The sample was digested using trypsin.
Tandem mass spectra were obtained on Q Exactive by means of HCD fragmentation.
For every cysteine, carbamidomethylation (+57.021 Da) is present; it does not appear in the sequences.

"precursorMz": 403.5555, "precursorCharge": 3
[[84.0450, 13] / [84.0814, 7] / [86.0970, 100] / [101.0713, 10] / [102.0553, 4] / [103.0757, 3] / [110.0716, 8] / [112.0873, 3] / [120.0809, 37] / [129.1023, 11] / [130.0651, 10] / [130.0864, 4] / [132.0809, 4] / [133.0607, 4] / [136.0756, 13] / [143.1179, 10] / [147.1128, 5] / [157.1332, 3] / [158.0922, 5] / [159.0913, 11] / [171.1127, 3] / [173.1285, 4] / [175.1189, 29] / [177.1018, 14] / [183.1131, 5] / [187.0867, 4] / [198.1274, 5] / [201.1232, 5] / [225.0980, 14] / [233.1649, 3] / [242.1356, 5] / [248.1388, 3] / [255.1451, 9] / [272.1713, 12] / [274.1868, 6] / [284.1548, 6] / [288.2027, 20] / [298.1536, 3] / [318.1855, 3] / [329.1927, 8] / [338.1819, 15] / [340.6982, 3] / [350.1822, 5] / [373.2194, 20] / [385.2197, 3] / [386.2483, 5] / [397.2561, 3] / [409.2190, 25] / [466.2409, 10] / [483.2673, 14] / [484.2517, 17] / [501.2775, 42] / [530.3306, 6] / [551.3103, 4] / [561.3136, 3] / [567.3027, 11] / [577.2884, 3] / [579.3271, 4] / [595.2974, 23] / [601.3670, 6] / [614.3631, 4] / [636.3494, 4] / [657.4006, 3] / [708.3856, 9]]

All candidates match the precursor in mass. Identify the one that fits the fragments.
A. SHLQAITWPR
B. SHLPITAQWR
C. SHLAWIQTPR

C
Matched fragment ions of the b and y series: 6 for A, 4 for B and 12 for C.

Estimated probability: 0.99
What each peak is:
175.1189,y1
272.1713,y2
373.2194,y3
501.2775,y4
614.3631,y5
561.3136,y9(2+)
225.0980,b2
338.1819,b3
409.2190,b4
595.2974,b5
298.1536,b5(2+)
708.3856,b6
158.0922,y1-NH3
255.1451,y2-NH3
483.2673,y4-H2O
484.2517,y4-NH3
242.1356,y4-H2O(2+)
577.2884,b5-H2O
567.3027,a5
84.0450,imm Q-NH3
86.0970,imm L/I
101.0713,imm Q
110.0716,imm H
112.0873,imm R-NH3
159.0913,imm W